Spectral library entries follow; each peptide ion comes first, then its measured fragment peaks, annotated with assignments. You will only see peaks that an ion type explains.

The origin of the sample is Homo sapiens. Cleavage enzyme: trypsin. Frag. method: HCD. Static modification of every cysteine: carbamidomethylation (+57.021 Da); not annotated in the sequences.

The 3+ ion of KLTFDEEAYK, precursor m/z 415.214
101.108 (rel. 7) (a1), 102.056 (rel. 61) (imm(E)), 120.081 (rel. 100) (imm(F)), 129.103 (rel. 78) (y1-H2O), 130.087 (rel. 36) (y1-NH3), 136.076 (rel. 62) (imm(Y)), 147.113 (rel. 64) (y1), 242.187 (rel. 20) (b2), 245.077 (rel. 11) (DE internal), 263.103 (rel. 8) (FD internal),
310.177 (rel. 43) (y2), 343.234 (rel. 27) (b3), 364.150 (rel. 8) (TFD internal), 381.214 (rel. 39) (y3), 462.309 (rel. 6) (a4), 490.304 (rel. 19) (b4), 492.246 (rel. 15) (y4-H2O), 510.257 (rel. 31) (y4), 605.331 (rel. 27) (b5), 621.287 (rel. 13) (y5-H2O),
639.298 (rel. 16) (y5), 734.373 (rel. 10) (b6), 754.324 (rel. 8) (y6)
Confidence: confident

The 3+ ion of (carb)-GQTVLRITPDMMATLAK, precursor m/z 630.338
130.087 (rel. 9) (y1-NH3), 147.113 (rel. 20) (y1), 213.088 (rel. 20) (PD internal), 218.150 (rel. 19) (y2), 229.094 (rel. 20) (b2), 312.130 (rel. 28) (b3-H2O), 330.140 (rel. 9) (b3), 340.694 (rel. 8) (b6-H2O^2), 344.130 (rel. 7) (PDM internal), 349.703 (rel. 7) (b6^2),
411.200 (rel. 21) (b4-H2O), 432.280 (rel. 9) (y4), 470.311 (rel. 8) (TVLR internal), 484.326 (rel. 10) (LRIT internal), 489.247 (rel. 19) (y9^2), 503.320 (rel. 29) (y5), 634.358 (rel. 28) (y6), 674.357 (rel. 7) (y12^2), 698.395 (rel. 22) (b6), 730.895 (rel. 30) (y13^2),
765.400 (rel. 20) (y7), 780.444 (rel. 29) (y14^2), 811.477 (rel. 20) (b7), 830.956 (rel. 49) (y15^2), 880.428 (rel. 26) (y8), 912.526 (rel. 17) (b8), 977.479 (rel. 100) (y9)
Confidence: confident